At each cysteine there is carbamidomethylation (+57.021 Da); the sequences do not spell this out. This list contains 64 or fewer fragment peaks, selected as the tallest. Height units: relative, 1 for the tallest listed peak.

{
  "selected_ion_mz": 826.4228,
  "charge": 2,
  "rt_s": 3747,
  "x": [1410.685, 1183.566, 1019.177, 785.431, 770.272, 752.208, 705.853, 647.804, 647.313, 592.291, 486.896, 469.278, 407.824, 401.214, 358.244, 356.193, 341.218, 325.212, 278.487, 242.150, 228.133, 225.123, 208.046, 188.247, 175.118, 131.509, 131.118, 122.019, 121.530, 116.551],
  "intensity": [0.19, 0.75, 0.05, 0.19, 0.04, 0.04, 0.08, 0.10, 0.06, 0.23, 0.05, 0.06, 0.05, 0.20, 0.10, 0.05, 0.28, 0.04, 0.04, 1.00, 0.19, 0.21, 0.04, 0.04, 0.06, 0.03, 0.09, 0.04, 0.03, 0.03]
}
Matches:
* IQVQPDADAQGKPER	0.90
Mods: none
Calculated mass: 1650.8325 Da
Mass error: -0.9 ppm
Source protein: K Homology domain-containing protein (TRIADDRAFT_53440, B3RP85)
Position in protein: 144-158
Measured neutral mass: 1650.831 Da
Annotated peaks: 175.118 -> y1, 225.123 -> b2-NH3, 228.133 -> internal QV, 242.150 -> b2, 341.218 -> b3, 356.193 -> internal QVQ, 401.214 -> y3, 469.278 -> b4, 592.291 -> y11²⁺, 647.313 -> y12-H2O²⁺, 647.804 -> y12-NH3²⁺, 705.853 -> y13²⁺, 785.431 -> y7, 1183.566 -> y11, 1410.685 -> y13

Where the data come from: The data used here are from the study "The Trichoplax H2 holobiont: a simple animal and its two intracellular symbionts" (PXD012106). Sample origin: Trichoplax sp. H2. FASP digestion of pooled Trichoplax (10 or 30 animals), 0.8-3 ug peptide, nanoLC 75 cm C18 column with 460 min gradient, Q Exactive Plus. Sample details: material: whole animals. Proteins were subjected to digestion with trypsin. Ion dissociation was performed by HCD.